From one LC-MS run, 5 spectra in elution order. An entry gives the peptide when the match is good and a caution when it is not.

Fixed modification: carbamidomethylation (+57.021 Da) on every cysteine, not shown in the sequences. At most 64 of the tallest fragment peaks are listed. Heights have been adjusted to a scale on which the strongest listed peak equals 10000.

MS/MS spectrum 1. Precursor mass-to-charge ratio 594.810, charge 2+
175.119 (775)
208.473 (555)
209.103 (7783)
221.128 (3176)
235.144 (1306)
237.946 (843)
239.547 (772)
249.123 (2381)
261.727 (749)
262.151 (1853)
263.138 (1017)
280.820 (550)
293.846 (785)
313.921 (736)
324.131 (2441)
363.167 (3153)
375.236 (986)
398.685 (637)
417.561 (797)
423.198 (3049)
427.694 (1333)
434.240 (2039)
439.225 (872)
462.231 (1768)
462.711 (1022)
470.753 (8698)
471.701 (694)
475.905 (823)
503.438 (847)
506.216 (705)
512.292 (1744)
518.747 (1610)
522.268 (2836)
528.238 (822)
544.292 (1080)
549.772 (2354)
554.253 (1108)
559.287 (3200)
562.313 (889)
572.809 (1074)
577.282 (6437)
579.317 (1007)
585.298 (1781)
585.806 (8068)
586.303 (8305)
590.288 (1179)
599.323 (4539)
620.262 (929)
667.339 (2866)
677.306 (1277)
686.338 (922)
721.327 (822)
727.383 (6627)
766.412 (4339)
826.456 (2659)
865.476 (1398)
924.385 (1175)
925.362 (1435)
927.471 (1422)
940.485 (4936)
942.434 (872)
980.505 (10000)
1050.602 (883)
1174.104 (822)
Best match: TFNVQSHLSR [99%]
Peak annotations: 175.119 is y1+; 262.151 is y2+; 375.236 is y3+; 512.292 is y4+; 599.323 is y5+; 727.383 is y6+; 826.456 is y7+; 940.485 is y8+; 470.753 is y8++; 544.292 is y9++; 249.123 is b2+; 363.167 is b3+; 462.231 is b4+; 590.288 is b5+; 927.471 is b8+; 398.685 is b7-H2O++; 221.128 is a2+; 434.240 is a4+; 585.806 is prec-H2O++; 586.303 is prec-NH3++

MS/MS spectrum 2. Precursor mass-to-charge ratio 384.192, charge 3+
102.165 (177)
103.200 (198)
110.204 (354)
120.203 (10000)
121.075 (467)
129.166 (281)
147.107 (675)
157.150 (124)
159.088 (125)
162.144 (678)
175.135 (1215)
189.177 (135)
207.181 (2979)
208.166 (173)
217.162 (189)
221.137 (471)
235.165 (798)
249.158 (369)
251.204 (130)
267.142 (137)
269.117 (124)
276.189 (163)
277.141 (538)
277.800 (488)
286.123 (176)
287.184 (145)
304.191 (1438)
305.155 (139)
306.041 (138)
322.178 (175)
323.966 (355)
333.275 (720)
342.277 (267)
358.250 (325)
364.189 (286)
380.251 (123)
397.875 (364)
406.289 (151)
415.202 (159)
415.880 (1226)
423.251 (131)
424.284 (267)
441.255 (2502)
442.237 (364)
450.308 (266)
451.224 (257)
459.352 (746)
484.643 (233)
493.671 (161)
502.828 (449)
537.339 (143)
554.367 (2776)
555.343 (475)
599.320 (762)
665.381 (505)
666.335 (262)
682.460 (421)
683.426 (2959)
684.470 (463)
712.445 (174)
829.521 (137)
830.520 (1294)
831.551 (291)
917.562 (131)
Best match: FSSFQIHER [60%]
Peak annotations: 415.202 is b7-H2O++

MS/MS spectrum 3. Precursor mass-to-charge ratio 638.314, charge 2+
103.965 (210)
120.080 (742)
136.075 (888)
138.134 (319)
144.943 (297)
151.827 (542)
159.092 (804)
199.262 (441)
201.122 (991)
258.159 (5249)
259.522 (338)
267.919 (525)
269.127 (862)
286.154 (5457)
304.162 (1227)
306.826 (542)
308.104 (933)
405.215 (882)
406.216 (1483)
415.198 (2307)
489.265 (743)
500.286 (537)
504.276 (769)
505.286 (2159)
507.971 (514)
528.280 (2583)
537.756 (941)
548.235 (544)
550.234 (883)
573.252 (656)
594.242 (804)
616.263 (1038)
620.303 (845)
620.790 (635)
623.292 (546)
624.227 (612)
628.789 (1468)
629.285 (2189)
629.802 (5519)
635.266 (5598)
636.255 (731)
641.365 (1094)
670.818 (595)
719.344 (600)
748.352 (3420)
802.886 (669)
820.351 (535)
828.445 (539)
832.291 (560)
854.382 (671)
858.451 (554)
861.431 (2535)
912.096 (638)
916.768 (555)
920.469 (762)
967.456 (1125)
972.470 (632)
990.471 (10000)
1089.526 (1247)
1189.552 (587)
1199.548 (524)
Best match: WVELISEDER [99%]
Peak annotations: 304.162 is y2+; 548.235 is y4+; 635.266 is y5+; 748.352 is y6+; 861.431 is y7+; 990.471 is y8+; 1089.526 is y9+; 286.154 is b2+; 415.198 is b3+; 528.280 is b4+; 641.365 is b5+; 972.470 is b8+; 258.159 is a2+; 500.286 is a4+; 629.802 is prec-NH3++; 201.122 is int. IS; 159.092 is W immonium

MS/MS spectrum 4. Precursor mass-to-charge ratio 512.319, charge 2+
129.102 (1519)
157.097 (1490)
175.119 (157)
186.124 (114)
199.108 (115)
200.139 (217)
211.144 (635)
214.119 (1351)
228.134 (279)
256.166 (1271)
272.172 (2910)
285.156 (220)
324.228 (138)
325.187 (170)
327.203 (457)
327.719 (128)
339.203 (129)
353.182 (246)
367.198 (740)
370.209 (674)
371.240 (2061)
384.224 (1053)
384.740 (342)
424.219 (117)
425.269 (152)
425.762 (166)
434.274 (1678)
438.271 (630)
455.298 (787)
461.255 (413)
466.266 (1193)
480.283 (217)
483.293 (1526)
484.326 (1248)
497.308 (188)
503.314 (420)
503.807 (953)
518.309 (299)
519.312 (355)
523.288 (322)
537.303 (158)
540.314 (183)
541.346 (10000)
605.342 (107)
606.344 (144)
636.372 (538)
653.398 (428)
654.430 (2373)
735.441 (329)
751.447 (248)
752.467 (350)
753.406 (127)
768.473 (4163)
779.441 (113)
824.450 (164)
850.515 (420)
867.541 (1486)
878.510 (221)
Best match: GVVNLGLVPR [99%]
Peak annotations: 175.119 is y1+; 272.172 is y2+; 371.240 is y3+; 484.326 is y4+; 541.346 is y5+; 654.430 is y6+; 327.719 is y6++; 768.473 is y7+; 384.740 is y7++; 867.541 is y8+; 434.274 is y8++; 157.097 is b2+; 256.166 is b3+; 370.209 is b4+; 483.293 is b5+; 540.314 is b6+; 653.398 is b7+; 752.467 is b8+; 751.447 is y7-NH3+; 850.515 is y8-NH3+; 425.762 is y8-NH3++; 353.182 is b4-NH3+; 466.266 is b5-NH3+; 523.288 is b6-NH3+; 636.372 is b7-NH3+; 735.441 is b8-NH3+; 129.102 is a2+; 455.298 is a5+; 503.314 is prec-H2O++; 503.807 is prec-NH3++; 186.124 is int. VN-CO; 200.139 is int. NL-CO; 214.119 is int. VN; 228.134 is int. NL; 285.156 is int. NLG; 327.203 is int. VNL; 384.224 is int. VNLG

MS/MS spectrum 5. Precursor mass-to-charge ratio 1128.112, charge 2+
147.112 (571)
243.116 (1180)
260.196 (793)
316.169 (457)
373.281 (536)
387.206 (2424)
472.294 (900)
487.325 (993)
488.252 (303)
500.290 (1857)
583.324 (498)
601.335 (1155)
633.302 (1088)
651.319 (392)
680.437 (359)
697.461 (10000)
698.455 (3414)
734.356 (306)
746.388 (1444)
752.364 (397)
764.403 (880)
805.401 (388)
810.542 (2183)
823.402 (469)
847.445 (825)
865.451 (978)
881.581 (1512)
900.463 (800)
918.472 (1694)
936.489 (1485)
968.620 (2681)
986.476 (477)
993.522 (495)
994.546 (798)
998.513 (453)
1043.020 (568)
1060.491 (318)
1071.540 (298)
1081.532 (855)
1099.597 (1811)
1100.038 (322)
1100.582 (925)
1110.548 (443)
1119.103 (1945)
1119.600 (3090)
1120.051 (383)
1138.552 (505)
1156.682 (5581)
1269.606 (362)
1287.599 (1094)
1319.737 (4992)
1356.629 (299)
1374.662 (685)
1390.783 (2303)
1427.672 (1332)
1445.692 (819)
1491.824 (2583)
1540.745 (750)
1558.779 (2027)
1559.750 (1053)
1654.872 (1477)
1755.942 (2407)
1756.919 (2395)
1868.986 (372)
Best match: MLAAITYTAYGMSALPLNLIK [99%]
Peak annotations: 147.112 is y1+; 260.196 is y2+; 373.281 is y3+; 487.325 is y4+; 697.461 is y6+; 810.542 is y7+; 881.581 is y8+; 968.620 is y9+; 1156.682 is y11+; 1319.737 is y12+; 1390.783 is y13+; 1491.824 is y14+; 1654.872 is y15+; 1755.942 is y16+; 1868.986 is y17+; 316.169 is b3+; 387.206 is b4+; 500.290 is b5+; 601.335 is b6+; 764.403 is b7+; 865.451 is b8+; 936.489 is b9+; 1287.599 is b12+; 1374.662 is b13+; 1445.692 is b14+; 1558.779 is b15+; 680.437 is y6-NH3+; 583.324 is b6-H2O+; 746.388 is b7-H2O+; 847.445 is b8-H2O+; 918.472 is b9-H2O+; 1081.532 is b10-H2O+; 1138.552 is b11-H2O+; 1269.606 is b12-H2O+; 1356.629 is b13-H2O+; 1427.672 is b14-H2O+; 1540.745 is b15-H2O+; 472.294 is a5+; 1119.103 is prec-H2O++; 1119.600 is prec-NH3++

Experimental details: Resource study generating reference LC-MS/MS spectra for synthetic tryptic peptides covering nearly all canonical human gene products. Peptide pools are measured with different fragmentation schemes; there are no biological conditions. Recorded for this sample: run type: standard. How were the ions fragmented? By HCD. No biological sample was used; the peptides were synthesised.